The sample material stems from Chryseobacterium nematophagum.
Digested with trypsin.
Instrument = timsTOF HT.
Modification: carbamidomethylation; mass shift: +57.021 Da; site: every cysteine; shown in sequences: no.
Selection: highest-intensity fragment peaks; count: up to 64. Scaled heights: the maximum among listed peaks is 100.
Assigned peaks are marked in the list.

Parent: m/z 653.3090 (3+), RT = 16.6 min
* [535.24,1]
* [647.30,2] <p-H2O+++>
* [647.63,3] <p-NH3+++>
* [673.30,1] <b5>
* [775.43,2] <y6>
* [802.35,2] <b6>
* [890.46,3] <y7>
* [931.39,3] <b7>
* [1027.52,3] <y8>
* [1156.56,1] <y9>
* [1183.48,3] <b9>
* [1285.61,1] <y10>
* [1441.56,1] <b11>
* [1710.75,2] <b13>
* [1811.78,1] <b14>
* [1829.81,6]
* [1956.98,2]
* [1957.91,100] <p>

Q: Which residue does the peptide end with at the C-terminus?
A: K, lysine.

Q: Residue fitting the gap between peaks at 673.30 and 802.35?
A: The spacing comes out at 129.05. That corresponds to glutamate (E), residue mass 129.04.

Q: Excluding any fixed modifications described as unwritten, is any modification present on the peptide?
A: The answer is no.

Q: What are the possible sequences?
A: REYSHEEHDEEIRTK
Confidence: confident, 99%
Alternatives: none found

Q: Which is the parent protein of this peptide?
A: Polyribonucleotide nucleotidyltransferase (pnp, A0A3M7TIS5), residues 236 to 250.